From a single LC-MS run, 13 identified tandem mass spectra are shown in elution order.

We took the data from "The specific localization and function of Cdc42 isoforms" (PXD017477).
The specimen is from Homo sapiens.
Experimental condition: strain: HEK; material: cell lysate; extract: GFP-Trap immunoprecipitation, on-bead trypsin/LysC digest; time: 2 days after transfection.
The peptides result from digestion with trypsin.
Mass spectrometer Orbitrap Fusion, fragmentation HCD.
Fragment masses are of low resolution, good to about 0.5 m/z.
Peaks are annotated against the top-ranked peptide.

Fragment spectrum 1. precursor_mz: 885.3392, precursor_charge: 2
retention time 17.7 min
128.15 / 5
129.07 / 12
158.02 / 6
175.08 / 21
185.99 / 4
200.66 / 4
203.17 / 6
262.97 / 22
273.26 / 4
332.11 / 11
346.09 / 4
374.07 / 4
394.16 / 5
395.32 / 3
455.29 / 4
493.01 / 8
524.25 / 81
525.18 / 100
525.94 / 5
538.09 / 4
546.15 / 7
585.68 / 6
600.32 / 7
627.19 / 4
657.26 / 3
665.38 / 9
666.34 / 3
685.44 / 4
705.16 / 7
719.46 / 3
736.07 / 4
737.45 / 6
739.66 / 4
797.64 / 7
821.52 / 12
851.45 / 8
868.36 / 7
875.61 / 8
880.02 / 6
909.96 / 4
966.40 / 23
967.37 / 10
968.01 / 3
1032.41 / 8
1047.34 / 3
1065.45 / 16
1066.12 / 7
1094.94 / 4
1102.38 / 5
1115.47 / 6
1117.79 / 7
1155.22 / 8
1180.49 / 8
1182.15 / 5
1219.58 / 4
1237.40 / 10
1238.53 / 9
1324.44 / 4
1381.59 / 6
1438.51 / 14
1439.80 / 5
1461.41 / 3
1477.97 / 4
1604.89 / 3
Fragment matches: 158.02 y(1)-NH3, 175.08 y(1) or a(2), 203.17 b(2), 332.11 b(3), 493.01 y(5), 524.25 y(11)-H2O++, 665.38 y(7), 666.34 y(7) 13C, 705.16 b(8), 851.45 y(9), 966.40 y(10), 967.37 y(10) 13C, 1047.34 y(11)-H2O, 1065.45 y(11), 1180.49 y(12), 1219.58 y(13)-H2O, 1237.40 y(13), 1238.53 y(13) 13C, 1324.44 y(14), 1381.59 y(15), 1438.51 y(16)
Putative peptide: MAEGGSGDVDDAGDCSGAR, probable, 90%
Species: Homo sapiens

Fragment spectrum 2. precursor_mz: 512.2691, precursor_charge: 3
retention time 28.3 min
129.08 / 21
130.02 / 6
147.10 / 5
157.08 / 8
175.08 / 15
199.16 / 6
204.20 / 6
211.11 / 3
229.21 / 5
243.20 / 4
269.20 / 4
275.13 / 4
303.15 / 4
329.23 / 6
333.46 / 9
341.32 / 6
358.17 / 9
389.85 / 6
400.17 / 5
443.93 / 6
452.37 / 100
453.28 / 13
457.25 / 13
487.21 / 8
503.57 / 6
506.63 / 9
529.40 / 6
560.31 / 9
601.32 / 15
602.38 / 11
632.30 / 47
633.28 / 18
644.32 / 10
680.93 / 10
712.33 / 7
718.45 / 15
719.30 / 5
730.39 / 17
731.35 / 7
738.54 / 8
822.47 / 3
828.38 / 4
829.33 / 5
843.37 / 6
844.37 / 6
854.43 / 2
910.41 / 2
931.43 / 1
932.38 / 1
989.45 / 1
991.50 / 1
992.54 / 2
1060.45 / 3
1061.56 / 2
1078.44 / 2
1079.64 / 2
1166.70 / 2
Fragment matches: 129.08 a(1) or b(2)++, 157.08 y(1)-H2O, 175.08 y(1), 303.15 y(2), 452.37 y(7)++, 503.57 b(8)++, 506.63 precursor-H2O+++, 529.40 y(4), 560.31 b(9)++, 632.30 b(5), 633.28 b(5) 13C, 644.32 y(5), 680.93 b(11)++ or y(11)-H2O++
Putative peptide: RVFNDCRDIIQR, probable, 90%

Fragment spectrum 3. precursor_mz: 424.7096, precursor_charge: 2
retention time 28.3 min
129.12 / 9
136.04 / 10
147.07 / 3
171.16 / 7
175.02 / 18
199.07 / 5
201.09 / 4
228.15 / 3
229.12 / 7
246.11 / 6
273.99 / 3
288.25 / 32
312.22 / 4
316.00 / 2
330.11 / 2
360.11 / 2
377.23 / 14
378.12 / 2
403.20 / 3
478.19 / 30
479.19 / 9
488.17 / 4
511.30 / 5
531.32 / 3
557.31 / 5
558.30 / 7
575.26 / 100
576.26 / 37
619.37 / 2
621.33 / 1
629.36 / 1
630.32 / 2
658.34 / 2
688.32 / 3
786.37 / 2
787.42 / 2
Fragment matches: 175.02 y(1), 228.15 y(2)-H2O, 229.12 y(2)-NH3, 273.99 b(3), 288.25 y(5)++, 360.11 y(3)-NH3, 377.23 y(3), 378.12 y(3) 13C, 478.19 y(4), 479.19 y(4) 13C, 557.31 y(5)-H2O, 558.30 y(5)-NH3, 575.26 y(5), 576.26 y(5) 13C, 688.32 y(6)
Putative peptide: GCIPTMAR, probable, 90%
Species: Homo sapiens

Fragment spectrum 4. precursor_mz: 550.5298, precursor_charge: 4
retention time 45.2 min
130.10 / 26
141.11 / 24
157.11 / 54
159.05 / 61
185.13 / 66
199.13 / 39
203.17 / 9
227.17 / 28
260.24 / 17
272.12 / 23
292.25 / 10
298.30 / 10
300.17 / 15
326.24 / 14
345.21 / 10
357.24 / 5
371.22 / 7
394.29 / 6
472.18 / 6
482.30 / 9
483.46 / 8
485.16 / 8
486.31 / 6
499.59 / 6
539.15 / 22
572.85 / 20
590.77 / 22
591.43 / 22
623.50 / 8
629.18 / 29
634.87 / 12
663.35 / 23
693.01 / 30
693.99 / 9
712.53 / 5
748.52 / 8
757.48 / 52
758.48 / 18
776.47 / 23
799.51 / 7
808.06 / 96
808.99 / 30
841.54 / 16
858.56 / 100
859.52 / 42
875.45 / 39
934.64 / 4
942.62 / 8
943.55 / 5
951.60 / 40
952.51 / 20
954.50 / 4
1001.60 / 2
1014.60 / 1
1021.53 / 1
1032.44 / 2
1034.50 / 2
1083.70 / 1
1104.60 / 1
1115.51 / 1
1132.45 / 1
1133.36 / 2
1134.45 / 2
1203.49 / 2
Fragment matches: 157.11 a(2) or y(1)-H2O, 159.05 Imm-W, 185.13 b(2), 292.25 y(5)++, 298.30 b(3), 345.21 y(3), 482.30 y(4), 539.15 y(14)+++, 634.87 y(16)+++, 693.01 y(12)++, 748.52 y(13)-H2O++, 757.48 y(13)++, 808.06 y(14)++, 858.56 y(15)++, 942.62 y(16)-H2O++, 951.60 y(16)++
Putative peptide: IAIWTTECENREAVTHIGR, probable, 90%
Species: Homo sapiens

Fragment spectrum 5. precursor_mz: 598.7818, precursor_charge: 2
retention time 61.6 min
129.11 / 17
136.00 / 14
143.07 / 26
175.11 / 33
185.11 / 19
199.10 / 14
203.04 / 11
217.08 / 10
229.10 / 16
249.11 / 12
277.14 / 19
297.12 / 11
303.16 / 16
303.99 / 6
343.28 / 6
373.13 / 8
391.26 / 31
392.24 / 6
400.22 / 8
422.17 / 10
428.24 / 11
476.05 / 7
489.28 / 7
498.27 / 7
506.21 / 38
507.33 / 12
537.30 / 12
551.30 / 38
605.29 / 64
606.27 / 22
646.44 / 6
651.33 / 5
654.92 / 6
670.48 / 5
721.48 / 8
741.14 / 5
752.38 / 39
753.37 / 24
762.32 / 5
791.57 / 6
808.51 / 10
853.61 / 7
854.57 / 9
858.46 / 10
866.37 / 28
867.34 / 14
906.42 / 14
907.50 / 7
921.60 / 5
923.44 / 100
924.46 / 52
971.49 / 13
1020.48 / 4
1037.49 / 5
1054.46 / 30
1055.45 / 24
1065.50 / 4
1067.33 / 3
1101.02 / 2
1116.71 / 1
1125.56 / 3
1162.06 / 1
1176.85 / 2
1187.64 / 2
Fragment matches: 143.07 b(2), 175.11 y(1), 303.16 a(4) or y(5)++, 373.13 y(3)-H2O, 391.26 y(3), 392.24 y(3) 13C, 428.24 b(5)-NH3, 489.28 y(4)-NH3, 506.21 y(4), 507.33 y(4) 13C, 605.29 y(5), 606.27 y(5) 13C, 752.38 y(6), 753.37 y(6) 13C, 866.37 y(7), 867.34 y(7) 13C, 906.42 y(8)-NH3, 907.50 y(8)-NH3 13C, 923.44 y(8), 924.46 y(8) 13C, 1037.49 y(9)-NH3, 1054.46 y(9), 1055.45 y(9) 13C, 1125.56 y(10)
Putative peptide: AAMGNFVDLCR, probable, 90%
Species: Homo sapiens

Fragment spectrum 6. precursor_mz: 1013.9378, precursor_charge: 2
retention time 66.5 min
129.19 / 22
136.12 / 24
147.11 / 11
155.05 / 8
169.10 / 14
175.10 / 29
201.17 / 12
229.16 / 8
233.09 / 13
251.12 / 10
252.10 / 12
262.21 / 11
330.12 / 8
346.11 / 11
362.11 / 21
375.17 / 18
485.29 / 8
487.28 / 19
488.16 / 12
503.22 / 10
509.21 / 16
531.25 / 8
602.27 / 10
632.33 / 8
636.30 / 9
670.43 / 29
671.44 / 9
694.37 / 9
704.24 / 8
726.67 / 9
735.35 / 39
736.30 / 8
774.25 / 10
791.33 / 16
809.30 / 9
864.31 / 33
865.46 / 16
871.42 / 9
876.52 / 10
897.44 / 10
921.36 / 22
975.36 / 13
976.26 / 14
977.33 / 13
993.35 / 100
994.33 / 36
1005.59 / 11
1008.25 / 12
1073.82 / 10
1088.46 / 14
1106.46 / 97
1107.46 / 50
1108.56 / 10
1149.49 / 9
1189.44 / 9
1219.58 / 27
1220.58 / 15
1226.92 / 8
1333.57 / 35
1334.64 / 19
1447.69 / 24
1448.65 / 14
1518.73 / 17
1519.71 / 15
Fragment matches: 175.10 y(1), 233.09 b(2)-H2O, 251.12 b(2), 362.11 b(3)-H2O, 375.17 y(3), 485.29 y(4)-H2O, 503.22 y(4), 509.21 b(4), 632.33 y(5), 694.37 b(6), 735.35 y(6), 736.30 y(6) 13C, 791.33 b(7)-NH3, 864.31 y(7), 865.46 y(7) 13C, 921.36 b(8), 975.36 y(8)-H2O, 993.35 y(8), 994.33 y(8) 13C, 1088.46 y(9)-H2O, 1106.46 y(9), 1107.46 y(9) 13C, 1219.58 y(10), 1220.58 y(10) 13C, 1333.57 y(11), 1334.64 y(11) 13C, 1447.69 y(12), 1448.65 y(12) 13C, 1518.73 y(13), 1519.71 y(13) 13C
Putative peptide: YSEEANNLIEECEQAER, probable, 90%
Species: Homo sapiens

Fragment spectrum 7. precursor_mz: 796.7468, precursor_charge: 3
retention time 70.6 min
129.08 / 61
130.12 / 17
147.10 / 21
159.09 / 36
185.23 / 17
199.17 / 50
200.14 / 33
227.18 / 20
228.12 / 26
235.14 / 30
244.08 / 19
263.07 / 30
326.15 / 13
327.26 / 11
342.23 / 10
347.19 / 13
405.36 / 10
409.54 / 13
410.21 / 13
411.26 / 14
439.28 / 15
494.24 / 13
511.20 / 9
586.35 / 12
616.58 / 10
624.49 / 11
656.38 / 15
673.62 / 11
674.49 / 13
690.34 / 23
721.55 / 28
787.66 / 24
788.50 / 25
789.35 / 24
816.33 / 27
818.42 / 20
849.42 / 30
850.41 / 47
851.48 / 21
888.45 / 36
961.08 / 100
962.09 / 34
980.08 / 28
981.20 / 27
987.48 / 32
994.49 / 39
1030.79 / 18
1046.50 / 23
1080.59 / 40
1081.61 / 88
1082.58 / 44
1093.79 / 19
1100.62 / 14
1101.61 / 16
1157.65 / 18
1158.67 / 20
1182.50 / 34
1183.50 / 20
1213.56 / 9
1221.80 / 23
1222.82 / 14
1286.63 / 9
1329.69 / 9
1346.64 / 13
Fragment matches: 129.08 y(1)-H2O, 147.10 y(1), 159.09 Imm-W, 199.17 a(2), 227.18 b(2), 342.23 b(3), 347.19 y(3), 690.34 y(6), 721.55 y(18)+++ or y(12)-H2O++, 816.33 b(7), 818.42 y(7), 850.41 b(14)++, 1046.50 y(9), 1081.61 y(18)++, 1329.69 y(11)-NH3, 1346.64 y(11)
Putative peptide: ILDKCNEIINWLDKNQTAEK, probable, 90%
Species: Homo sapiens

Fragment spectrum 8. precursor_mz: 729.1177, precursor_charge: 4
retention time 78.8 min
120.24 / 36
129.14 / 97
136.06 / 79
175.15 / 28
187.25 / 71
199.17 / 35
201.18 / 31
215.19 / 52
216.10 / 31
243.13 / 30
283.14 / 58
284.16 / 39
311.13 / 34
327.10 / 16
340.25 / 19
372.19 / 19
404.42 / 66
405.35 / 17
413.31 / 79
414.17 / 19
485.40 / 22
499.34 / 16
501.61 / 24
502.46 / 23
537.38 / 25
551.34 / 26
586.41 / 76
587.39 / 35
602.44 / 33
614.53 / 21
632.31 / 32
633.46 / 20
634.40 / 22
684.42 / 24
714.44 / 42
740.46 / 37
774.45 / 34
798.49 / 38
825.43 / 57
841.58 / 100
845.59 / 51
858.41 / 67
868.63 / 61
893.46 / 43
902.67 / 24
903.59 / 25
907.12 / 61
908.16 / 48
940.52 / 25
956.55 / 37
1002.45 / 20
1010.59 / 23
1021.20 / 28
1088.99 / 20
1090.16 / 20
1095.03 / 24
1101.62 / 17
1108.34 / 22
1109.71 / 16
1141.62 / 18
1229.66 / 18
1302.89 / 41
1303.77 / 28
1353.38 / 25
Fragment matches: 120.24 Imm-F, 136.06 Imm-Y, 175.15 y(1), 283.14 a(2), 311.13 b(2), 551.34 b(9)++, 602.44 y(5), 632.31 b(5), 740.46 y(12)++, 774.45 b(13)++, 841.58 y(14)++, 868.63 y(22)+++, 893.46 y(7), 903.59 b(15)++, 907.12 y(15)++, 956.55 y(16)++, 1002.45 b(8), 1021.20 y(17)++, 1101.62 b(9), 1108.34 y(9), 1141.62 y(19)++
Putative peptide: YFAHIIKEVMSDLEESKYQNAELR, confident, 99%
Formula: C130H201N33O41S
Precursor mass error: +1.3 ppm
Share of listed intensity explained: 36%
Backbone bonds with an ion: 12 of 23
Species: Homo sapiens

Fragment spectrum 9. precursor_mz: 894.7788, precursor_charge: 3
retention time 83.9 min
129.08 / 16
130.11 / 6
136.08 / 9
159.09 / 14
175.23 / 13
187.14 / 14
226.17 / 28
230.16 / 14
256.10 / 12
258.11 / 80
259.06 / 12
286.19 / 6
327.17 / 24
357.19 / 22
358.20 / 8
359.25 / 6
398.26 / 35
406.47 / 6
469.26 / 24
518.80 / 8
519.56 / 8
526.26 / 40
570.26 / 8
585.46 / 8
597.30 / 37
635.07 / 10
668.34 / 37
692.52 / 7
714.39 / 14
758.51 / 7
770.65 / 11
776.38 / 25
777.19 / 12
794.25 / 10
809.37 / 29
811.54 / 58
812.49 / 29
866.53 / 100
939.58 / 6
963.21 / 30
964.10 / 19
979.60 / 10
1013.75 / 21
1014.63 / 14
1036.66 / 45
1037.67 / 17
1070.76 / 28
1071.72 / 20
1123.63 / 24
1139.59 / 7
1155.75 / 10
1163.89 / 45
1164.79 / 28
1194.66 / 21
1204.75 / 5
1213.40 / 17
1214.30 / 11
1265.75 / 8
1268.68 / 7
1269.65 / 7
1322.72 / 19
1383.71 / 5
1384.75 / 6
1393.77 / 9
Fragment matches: 159.09 Imm-W, 175.23 y(1), 230.16 a(2), 258.11 b(2), 357.19 b(3), 406.47 y(7)++, 518.80 y(9)++, 570.26 y(10)++, 585.46 y(5), 635.07 y(11)++, 692.52 y(12)++, 714.39 y(6), 758.51 b(6), 776.38 y(20)+++, 809.37 y(21)+++, 811.54 y(7), 812.49 y(7) 13C, 939.58 y(8), 963.21 y(17)++, 1013.75 y(18)++, 1036.66 y(9), 1037.67 y(9) 13C, 1070.76 y(19)++, 1139.59 y(10), 1163.89 y(20)++, 1213.40 y(21)++, 1268.68 y(11), 1269.65 y(11) 13C, 1383.71 y(12), 1384.75 y(12) 13C
Putative peptide: AWVWNTHADFADECPKPELLAIR, probable, 90%
Species: Homo sapiens

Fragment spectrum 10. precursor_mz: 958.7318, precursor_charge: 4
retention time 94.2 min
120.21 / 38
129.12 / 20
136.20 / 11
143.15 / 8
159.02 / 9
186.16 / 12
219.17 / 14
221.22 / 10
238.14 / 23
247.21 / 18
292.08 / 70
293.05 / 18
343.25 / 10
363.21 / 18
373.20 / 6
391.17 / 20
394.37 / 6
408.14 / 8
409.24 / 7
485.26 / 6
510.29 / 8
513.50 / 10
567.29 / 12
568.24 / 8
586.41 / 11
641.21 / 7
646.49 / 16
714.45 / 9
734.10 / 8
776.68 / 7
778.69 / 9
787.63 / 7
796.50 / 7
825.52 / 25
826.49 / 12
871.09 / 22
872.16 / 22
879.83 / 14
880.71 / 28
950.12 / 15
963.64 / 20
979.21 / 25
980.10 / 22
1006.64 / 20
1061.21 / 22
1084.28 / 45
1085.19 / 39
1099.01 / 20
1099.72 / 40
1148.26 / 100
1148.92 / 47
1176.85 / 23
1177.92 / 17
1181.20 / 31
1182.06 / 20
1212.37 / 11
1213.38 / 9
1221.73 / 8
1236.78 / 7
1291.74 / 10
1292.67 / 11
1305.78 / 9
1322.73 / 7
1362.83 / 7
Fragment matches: 120.21 Imm-F, 136.20 Imm-Y, 159.02 Imm-W, 292.08 b(3), 363.21 a(4), 373.20 b(4)-H2O, 391.17 b(4), 510.29 a(5), 513.50 y(4), 641.21 y(5), 646.49 y(11)++, 825.52 y(7), 826.49 y(7) 13C, 979.21 y(18)++, 1084.28 y(20)++, 1099.01 y(29)+++, 1148.26 y(21)++, 1176.85 y(22)++, 1181.20 y(31)+++, 1212.37 y(23)++, 1221.73 b(22)++, 1291.74 y(11), 1362.83 y(25)++
Putative peptide: SGFVFDYEYDWAGKPLPTPIGTVHTDLPSQPQLR, confident, 99%
Formula: C178H259N43O52
Precursor mass error: +1.0 ppm
Share of listed intensity explained: 46%
Backbone bonds with an ion: 14 of 33
Species: Homo sapiens

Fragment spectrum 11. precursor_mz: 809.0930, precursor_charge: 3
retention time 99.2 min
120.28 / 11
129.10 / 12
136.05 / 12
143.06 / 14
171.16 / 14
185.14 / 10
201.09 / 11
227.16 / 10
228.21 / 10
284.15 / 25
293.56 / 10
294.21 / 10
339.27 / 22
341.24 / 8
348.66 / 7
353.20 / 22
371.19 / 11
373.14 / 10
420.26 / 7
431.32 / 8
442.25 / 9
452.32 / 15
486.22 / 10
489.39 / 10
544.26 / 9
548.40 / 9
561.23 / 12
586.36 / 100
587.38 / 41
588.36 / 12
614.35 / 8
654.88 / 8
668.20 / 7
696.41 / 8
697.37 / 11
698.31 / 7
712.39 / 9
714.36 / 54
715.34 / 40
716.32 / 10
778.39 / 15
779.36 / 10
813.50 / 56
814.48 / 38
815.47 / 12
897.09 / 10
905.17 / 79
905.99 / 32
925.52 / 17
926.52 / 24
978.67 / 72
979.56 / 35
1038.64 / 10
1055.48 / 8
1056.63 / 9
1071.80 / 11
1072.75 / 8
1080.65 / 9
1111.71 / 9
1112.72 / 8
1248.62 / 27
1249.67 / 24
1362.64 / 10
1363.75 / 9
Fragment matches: 129.10 y(1)-H2O, 136.05 Imm-Y, 143.06 a(2), 171.16 b(2), 284.15 b(3), 339.27 y(6)++, 353.20 b(4)-H2O, 371.19 b(4), 420.26 y(4), 442.25 a(5), 452.32 b(5)-H2O, 548.40 y(5), 696.41 b(7)-H2O, 714.36 b(7), 778.39 y(7), 779.36 y(7) 13C, 905.17 y(16)++, 925.52 y(8), 978.67 y(17)++, 1038.64 y(9), 1071.80 y(19)++, 1111.71 b(20)++, 1248.62 y(11), 1249.67 y(11) 13C, 1362.64 y(12), 1363.75 y(12) 13C
Putative peptide: GLLSVFPADYNPLLFTEKESGK, confident, 99%
Formula: C113H173N25O34
Precursor mass error: -0.2 ppm
Share of listed intensity explained: 45%
Backbone bonds with an ion: 15 of 21
Species: Homo sapiens

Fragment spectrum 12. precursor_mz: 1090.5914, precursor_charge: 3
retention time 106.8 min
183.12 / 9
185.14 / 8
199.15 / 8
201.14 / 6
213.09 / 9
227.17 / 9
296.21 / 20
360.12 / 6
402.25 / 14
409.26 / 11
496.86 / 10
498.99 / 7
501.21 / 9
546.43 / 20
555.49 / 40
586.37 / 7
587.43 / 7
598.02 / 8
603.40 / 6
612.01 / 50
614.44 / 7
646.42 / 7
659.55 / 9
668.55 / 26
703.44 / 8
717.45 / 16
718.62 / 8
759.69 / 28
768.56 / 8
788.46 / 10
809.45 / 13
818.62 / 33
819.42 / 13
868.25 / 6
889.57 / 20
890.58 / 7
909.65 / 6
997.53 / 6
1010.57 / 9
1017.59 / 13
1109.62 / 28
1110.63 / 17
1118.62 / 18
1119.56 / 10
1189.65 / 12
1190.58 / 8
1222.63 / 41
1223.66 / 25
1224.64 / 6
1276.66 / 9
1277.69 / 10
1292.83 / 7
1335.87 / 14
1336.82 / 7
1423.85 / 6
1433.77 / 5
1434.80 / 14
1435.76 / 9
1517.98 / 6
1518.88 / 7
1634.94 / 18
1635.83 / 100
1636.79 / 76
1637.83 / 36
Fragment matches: 199.15 a(2), 227.17 b(2), 402.25 y(3), 501.21 y(4), 555.49 b(10)++, 612.01 b(11)++, 614.44 y(5), 668.55 b(12)++, 717.45 y(6), 718.62 y(6) 13C, 768.56 b(14)++, 788.46 y(7), 818.62 y(15)++, 868.25 y(16)++, 889.57 y(8), 890.58 y(8) 13C, 997.53 b(18)++, 1010.57 b(9), 1017.59 y(9), 1109.62 b(10), 1110.63 b(10) 13C, 1118.62 y(10), 1119.56 y(10) 13C, 1189.65 y(11), 1190.58 y(11) 13C, 1222.63 b(11), 1223.66 b(11) 13C, 1276.66 y(12), 1335.87 b(12), 1336.82 b(12) 13C, 1423.85 y(13), 1434.80 b(13) or b(27)++, 1517.98 b(14)-H2O, 1518.88 b(14)-NH3, 1634.94 b(15), 1635.83 y(15), 1636.79 y(15) 13C
Putative peptide: IIRGPEDQTVLLVTVPDFSATQTACLVNLR, probable, 90%
Species: Homo sapiens

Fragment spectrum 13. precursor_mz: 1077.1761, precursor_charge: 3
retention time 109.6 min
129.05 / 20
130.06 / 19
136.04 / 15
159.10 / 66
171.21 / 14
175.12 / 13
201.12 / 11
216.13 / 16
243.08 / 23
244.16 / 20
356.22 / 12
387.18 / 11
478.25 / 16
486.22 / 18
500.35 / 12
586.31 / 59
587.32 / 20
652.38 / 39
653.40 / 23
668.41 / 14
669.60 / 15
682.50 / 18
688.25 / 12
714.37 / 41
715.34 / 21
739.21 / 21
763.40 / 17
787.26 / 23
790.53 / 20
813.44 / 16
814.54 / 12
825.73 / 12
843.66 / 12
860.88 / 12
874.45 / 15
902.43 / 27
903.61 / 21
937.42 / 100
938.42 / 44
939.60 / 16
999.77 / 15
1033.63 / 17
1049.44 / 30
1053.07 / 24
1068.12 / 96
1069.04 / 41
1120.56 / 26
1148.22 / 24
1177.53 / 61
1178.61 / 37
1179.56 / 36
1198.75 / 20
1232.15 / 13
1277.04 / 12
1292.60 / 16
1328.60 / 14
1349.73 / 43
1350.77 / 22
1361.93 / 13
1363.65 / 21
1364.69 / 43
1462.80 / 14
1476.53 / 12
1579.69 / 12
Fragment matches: 129.05 a(1), 159.10 Imm-W, 175.12 y(2), 216.13 a(2), 652.38 y(7), 682.50 b(12)++, 688.25 b(6), 739.21 b(13)++, 787.26 b(7), 790.53 b(14)++, 874.45 a(8), 902.43 b(8), 937.42 y(10), 938.42 y(10) 13C, 1049.44 b(9), 1120.56 b(10), 1177.53 b(11), 1178.61 b(11) 13C, 1179.56 y(12), 1292.60 y(13), 1349.73 y(14), 1350.77 y(14) 13C, 1363.65 b(12), 1462.80 y(15), 1579.69 b(14)
Putative peptide: RSDAEEVDFAGWLCSTIGLNQPSTPTHAAGV, probable, 90%
Species: Homo sapiens